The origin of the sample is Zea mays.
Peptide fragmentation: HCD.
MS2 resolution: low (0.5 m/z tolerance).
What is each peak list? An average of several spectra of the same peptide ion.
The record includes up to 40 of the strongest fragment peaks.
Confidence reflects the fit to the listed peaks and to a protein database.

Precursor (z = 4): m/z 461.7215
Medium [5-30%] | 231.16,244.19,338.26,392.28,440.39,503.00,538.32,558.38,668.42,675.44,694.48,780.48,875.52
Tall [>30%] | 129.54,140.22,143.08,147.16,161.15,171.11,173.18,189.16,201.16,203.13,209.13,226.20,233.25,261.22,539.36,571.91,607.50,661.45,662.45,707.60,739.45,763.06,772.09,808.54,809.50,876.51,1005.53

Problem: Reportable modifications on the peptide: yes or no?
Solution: None to report.

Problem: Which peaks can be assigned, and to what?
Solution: y12^2 = 707.60, y9^2 = 571.91, y10^2 = 607.50, y2 = 261.22, y7 = 876.51, a2 = 173.18, y13^2 = 772.09, y1 = 147.16, y4 = 539.36, b2 = 201.16, y8 = 1005.53, y6 = 739.45, y2-NH3 = 244.19, y3 = 392.28, y5 = 668.42

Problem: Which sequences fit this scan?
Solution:
  ISTESLAHEHAEFMNK: near certain

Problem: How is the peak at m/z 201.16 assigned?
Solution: m/z 201.16 is b2: the first 2 residues (IS), charge 1+.

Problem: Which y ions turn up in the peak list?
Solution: y1, y2, y3, y4, y5, y6, y7, y8, y9, y10, y12 and y13.